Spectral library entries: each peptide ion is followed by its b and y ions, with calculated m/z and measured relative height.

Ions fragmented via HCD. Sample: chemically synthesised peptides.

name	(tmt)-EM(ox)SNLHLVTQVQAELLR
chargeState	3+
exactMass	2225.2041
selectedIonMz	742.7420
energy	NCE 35
|MZ|Relative intensity|annotation|
|:---|:---|:---|
|175.1190|23|y1|
|288.2030|5|y2|
|359.2128|7|b1|
|401.2871|11|y3|
|479.2367|88|b6^2+|
|506.2482|7|b2|
|530.3297|7|y4|
|535.7787|30|b7^2+|
|585.3129|10|b8^2+|
|593.2802|4|b3|
|601.3668|17|y5|
|635.8368|5|b9^2+|
|699.8661|4|b10^2+|
|703.9094|2|y12^2+|
|707.3232|49|b4|
|729.4254|32|y6|
|820.4072|99|b5|
|828.4938|30|y7|
|913.4694|2|b14^2+|
|956.5524|30|y8|
|1057.6000|100|y9|
|1156.6685|91|y10|
|1269.7526|48|y11|
|1406.8114|7|y12|

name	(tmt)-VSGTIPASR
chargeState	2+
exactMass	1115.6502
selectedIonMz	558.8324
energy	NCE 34
|MZ|Relative intensity|annotation|
|:---|:---|:---|
|175.1190|56|y1|
|262.1510|5|y2|
|329.2386|66|b1|
|333.1881|2|y3|
|416.2707|17|b2|
|430.2408|29|y4|
|473.2921|5|b3|
|543.3250|8|y5|
|574.3398|55|b4|
|644.3726|5|y6|
|687.4238|100|b5|
|701.3940|16|y7|
|788.4261|81|y8|
|855.5137|16|b7|
|942.5458|16|b8|

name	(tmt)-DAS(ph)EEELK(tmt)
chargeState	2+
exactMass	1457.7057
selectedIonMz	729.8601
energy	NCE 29
|MZ|Relative intensity|annotation|
|:---|:---|:---|
|345.1971|88|b1|
|376.2757|100|y1|
|416.2343|44|b2|
|489.3598|70|y2|
|583.2326|7|b3|
|618.4024|42|y3|
|747.4450|41|y4|
|841.3178|18|b5|
|876.4876|54|y5|
|970.3604|10|b6|
|1083.4445|17|b7|
|1114.5231|12|y7|

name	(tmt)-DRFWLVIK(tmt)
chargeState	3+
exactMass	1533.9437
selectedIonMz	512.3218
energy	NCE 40
|MZ|Relative intensity|annotation|
|:---|:---|:---|
|251.1528|25|b2^2+|
|324.6870|8|b3^2+|
|345.1971|11|b1|
|376.2757|100|y1|
|417.7266|18|b4^2+|
|474.2687|32|b5^2+|
|489.3598|77|y2|
|501.2982|5|b2|
|523.8029|22|b6^2+|
|580.3449|14|b7^2+|
|588.4282|39|y3|
|595.8842|11|y7^2+|
|648.3667|4|b3|
|701.5123|17|y4|
|834.4460|10|b4|
|887.5916|5|y5|
|947.5300|17|b5|
|1034.6600|7|y6|
|1046.5985|15|b6|

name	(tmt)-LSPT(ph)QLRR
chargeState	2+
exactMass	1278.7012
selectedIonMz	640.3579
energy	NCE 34
|MZ|Relative intensity|annotation|
|:---|:---|:---|
|175.1190|100|y1|
|331.2201|4|y2|
|343.2543|30|b1|
|430.2863|31|b2|
|444.3041|4|y3|
|553.3021|4|b7^2+|
|572.3627|9|y4|
|850.4295|4|y6|
|937.4615|5|y7|
|1105.5968|11|b7|

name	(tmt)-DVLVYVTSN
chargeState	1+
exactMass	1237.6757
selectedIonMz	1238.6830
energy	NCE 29
|MZ|Relative intensity|annotation|
|:---|:---|:---|
|321.1405|2|y3|
|345.1971|11|b1|
|444.2656|24|b2|
|557.3496|60|b3|
|583.2722|1|y5|
|656.4180|100|b4|
|819.4814|81|b5|
|918.5498|70|b6|
|1019.5975|27|b7|
|1106.6295|8|b8|

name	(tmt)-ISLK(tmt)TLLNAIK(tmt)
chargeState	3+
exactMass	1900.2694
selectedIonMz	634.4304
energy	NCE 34
|MZ|Relative intensity|annotation|
|:---|:---|:---|
|343.2543|26|b1|
|376.2757|42|y1|
|430.2863|6|b2|
|450.8178|20|b4^2+|
|489.3598|31|y2|
|501.3416|31|b5^2+|
|543.3704|6|b3|
|557.8837|100|b6^2+|
|560.3969|47|y3|
|614.4257|90|b7^2+|
|671.4471|39|b8^2+|
|674.4398|38|y4|
|679.9604|6|y8^2+|
|706.9657|31|b9^2+|
|763.5078|12|b10^2+|
|780.0184|45|y10^2+|
|787.5239|22|y5|

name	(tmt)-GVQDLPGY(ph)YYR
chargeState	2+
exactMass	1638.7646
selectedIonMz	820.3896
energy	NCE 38
|MZ|Relative intensity|annotation|
|:---|:---|:---|
|175.1190|32|y1|
|287.1917|22|b1|
|338.1823|6|y2|
|386.2601|17|b2|
|501.2456|3|y3|
|514.3187|10|b3|
|629.3456|100|b4|
|742.4297|35|b5|
|801.2968|6|y5|
|896.5039|7|b7|
|898.3495|31|y6|
|1011.4335|47|y7|
|1126.4604|6|y8|
|1139.5336|7|b8|
|1465.6602|5|b10|

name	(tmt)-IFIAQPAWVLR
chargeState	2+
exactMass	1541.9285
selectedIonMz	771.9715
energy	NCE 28
|MZ|Relative intensity|annotation|
|:---|:---|:---|
|175.1190|33|y1|
|288.2030|5|y2|
|343.2543|100|b1|
|387.2714|5|y3|
|490.3227|38|b2|
|573.3508|4|y4|
|603.4067|33|b3|
|644.3879|2|y5|
|674.4438|23|b4|
|741.4406|39|y6|
|802.5024|45|b5|
|869.4992|15|y7|
|940.5363|31|y8|
|970.5923|14|b7|
|1053.6204|17|y9|
|1156.6716|5|b8|
|1200.6888|58|y10|
|1255.7400|5|b9|
|1368.8241|6|b10|

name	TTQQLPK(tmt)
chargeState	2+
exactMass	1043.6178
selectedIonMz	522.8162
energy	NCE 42
|MZ|Relative intensity|annotation|
|:---|:---|:---|
|203.1026|3|b2|
|331.1612|2|b3|
|376.2757|21|y1|
|459.2198|3|b4|
|473.3285|100|y2|
|586.4125|9|y3|
|714.4711|3|y4|

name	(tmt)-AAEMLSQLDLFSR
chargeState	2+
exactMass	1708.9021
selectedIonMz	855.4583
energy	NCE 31
|MZ|Relative intensity|annotation|
|:---|:---|:---|
|175.1190|19|y1|
|262.1510|6|y2|
|301.2073|32|b1|
|372.2444|21|b2|
|409.2194|7|y3|
|501.2870|38|b3|
|522.3035|100|y4|
|632.3275|31|b4|
|637.3304|8|y5|
|745.4116|34|b5|
|750.4145|6|y6|
|832.4436|16|b6|
|878.4730|6|y7|
|960.5022|14|b7|
|965.5051|21|y8|
|1073.5863|8|b8|
|1078.5891|15|y9|
|1188.6132|54|b9|
|1209.6296|17|y10|
|1301.6973|8|b10|
|1338.6722|11|y11|
|1409.7094|19|y12|
|1448.7656|3|b11|
|1535.7977|6|b12|

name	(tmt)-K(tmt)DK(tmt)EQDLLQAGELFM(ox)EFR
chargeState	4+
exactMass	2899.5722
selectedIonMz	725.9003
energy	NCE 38
|MZ|Relative intensity|annotation|
|:---|:---|:---|
|175.1190|8|y1|
|322.1874|12|y2|
|351.7312|6|b2^2+|
|353.9092|1|b3^3+|
|373.1705|1|y5^2+|
|396.9234|3|b4^3+|
|439.6096|4|b5^3+|
|451.2299|4|y3|
|477.9519|100|b6^3+|
|515.6465|27|b7^3+|
|530.3601|1|b3^2+|
|553.3412|18|b8^3+|
|594.8814|3|b4^2+|
|596.0275|20|b9^3+|
|598.2654|6|y4|
|619.7065|4|b10^3+|
|638.7136|3|b11^3+|
|658.9107|3|b5^2+|
|681.7278|3|b12^3+|
|702.4550|3|b2|
|716.4242|46|b6^2+|
|745.3338|7|y5|
|772.9662|19|b7^2+|
|829.5082|13|b8^2+|
|858.4178|4|y6|
|893.5375|6|b9^2+|
|957.5668|3|b11^2+|
|1022.0881|2|b12^2+|
|1044.4819|5|y8|
|1115.5190|3|y9|

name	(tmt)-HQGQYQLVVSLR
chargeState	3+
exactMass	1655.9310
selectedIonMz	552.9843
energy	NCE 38
|MZ|Relative intensity|annotation|
|:---|:---|:---|
|175.1190|40|y1|
|184.1182|5|b1^2+|
|248.1475|24|b2^2+|
|276.6582|44|b3^2+|
|288.2030|7|y2|
|340.6875|100|b4^2+|
|367.2291|71|b1|
|375.2350|31|y3|
|422.2192|47|b5^2+|
|474.3035|75|y4|
|486.2485|46|b6^2+|
|495.2877|30|b2|
|542.7905|5|b7^2+|
|552.3091|48|b3|
|553.3218|42|y9^2+|
|573.3719|100|y5|
|680.3677|63|b4|
|686.4559|89|y6|
|814.5145|38|y7|
|843.4311|22|b5|
|971.4896|9|b6|
|977.5778|17|y8|

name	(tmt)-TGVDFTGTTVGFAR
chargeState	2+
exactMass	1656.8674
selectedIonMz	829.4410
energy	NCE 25
|MZ|Relative intensity|annotation|
|:---|:---|:---|
|175.1190|23|y1|
|246.1561|3|y2|
|331.2179|23|b1|
|388.2393|9|b2|
|450.2459|8|y4|
|487.3078|23|b3|
|549.3143|5|y5|
|602.3347|100|b4|
|650.3621|4|y6|
|808.4312|19|y8|
|850.4508|9|b6|
|907.4723|2|b7|
|909.4789|9|y9|
|1008.5200|3|b8|
|1056.5472|48|y10|
|1109.5676|3|b9|
|1171.5742|12|y11|
|1208.6360|6|b10|
|1265.6575|4|b11|
|1412.7260|2|b12|
|1483.7631|4|b13|